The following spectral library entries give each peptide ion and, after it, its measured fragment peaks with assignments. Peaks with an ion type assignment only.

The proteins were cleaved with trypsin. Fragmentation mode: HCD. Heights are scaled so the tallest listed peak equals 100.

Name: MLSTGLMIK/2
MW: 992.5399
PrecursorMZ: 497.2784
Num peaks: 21
104.053 53 Imm-M
129.102 7 y1-H2O+
130.086 4 y1-NH3+
147.113 10 y1+
217.137 100 a2+
228.098 4 internal-STG-H2O
245.132 15 b2+
246.108 5 internal-STG
260.198 10 y2+
272.161 3 internal-TGL
302.153 6 internal-GLM
359.195 13 internal-LSTG
391.238 12 y3+
462.237 4 a5+
472.223 9 b5-H2O+
490.233 11 b5+
561.344 7 y5+
603.317 3 b6+
662.390 8 y6+
749.423 42 y7+
862.507 12 y8+
ID confidence: confident, 99%

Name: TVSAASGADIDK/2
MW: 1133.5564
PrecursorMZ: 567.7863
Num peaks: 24
129.102 9 y1-H2O+
130.087 2 y1-NH3+
131.082 5 internal-SA-CO
147.113 6 y1+
159.077 6 internal-SA
173.129 100 a2+
201.124 21 b2+
216.099 2 internal-ASG
230.114 3 internal-SAA
244.093 2 internal-GAD
262.141 6 y2+
270.145 5 b3-H2O+
288.156 4 b3+
331.126 5 internal-SGAD
341.183 2 b4-H2O+
375.224 7 y3+
490.253 7 y4+
561.288 3 y5+
618.308 8 y6+
705.342 13 y7+
776.378 16 y8+
847.420 6 y9+
916.434 2 y10-H2O+
934.448 37 y10+
ID confidence: confident, 99%

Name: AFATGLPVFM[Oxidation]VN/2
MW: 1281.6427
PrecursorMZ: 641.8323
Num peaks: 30
120.081 100 Imm-F
133.061 67 y1+
169.134 25 internal-PV-CO
191.118 77 a2+
197.129 27 internal-PV
212.103 12 internal-ATG-H2O
219.113 77 b2+
230.114 10 internal-ATG
232.129 23 y2+
247.111 15 internal-M[Oxidation]V
272.160 9 internal-TGL
290.150 19 b3+
295.111 49 internal-FM[Oxidation]
343.198 10 internal-ATGL
344.197 30 internal-PVF
379.165 17 y3+
394.179 22 internal-VFM[Oxidation]
430.208 9 b5-H2O+
448.219 10 b5+
491.233 68 internal-PVFM[Oxidation]
526.233 11 y4+
533.309 12 a6+
543.294 18 b6-H2O+
561.305 14 b6+
590.302 29 internal-PVFM[Oxidation]V
658.355 23 b7+
722.355 32 y6+
739.414 9 b8-H2O+
757.422 9 b8+
886.483 10 b9-H2O+
ID confidence: confident, 99%

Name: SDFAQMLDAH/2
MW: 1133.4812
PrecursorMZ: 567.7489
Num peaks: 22
101.071 7 Imm-Q
104.053 19 Imm-M
110.071 11 Imm-H
120.081 100 Imm-F
156.077 34 y1+
175.072 9 a2+
191.118 6 internal-FA-CO
200.103 7 internal-AQ
203.066 16 b2+
219.113 6 internal-FA
227.114 20 y2+
260.106 11 internal-QM
342.141 14 y3+
348.661 5 y6-H2O++
350.134 16 b3+
360.161 4 internal-MLD
421.172 4 b4+
455.226 9 y4+
586.264 13 y5+
696.312 5 y6-H2O+
697.297 12 y6-NH3+
785.359 10 y7+
ID confidence: confident, 99%

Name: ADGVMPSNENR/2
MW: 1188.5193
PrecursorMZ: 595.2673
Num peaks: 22
104.053 6 Imm-M
159.077 3 a2+
175.119 4 y1+
187.072 8 b2+
244.093 24 b3+
272.123 7 internal-DGV
289.163 5 y2+
315.167 21 a4+
325.152 2 b4-H2O+
343.161 12 b4+
358.671 12 y6++
424.190 2 y7++
428.178 2 internal-PSNE
532.248 3 y4+
619.281 10 y5+
698.322 4 y6-H2O+
699.307 8 y6-NH3+
716.333 100 y6+
829.362 3 y7-H2O+
830.343 2 y7-NH3+
847.373 45 y7+
1003.466 5 y9+
ID confidence: confident, 99%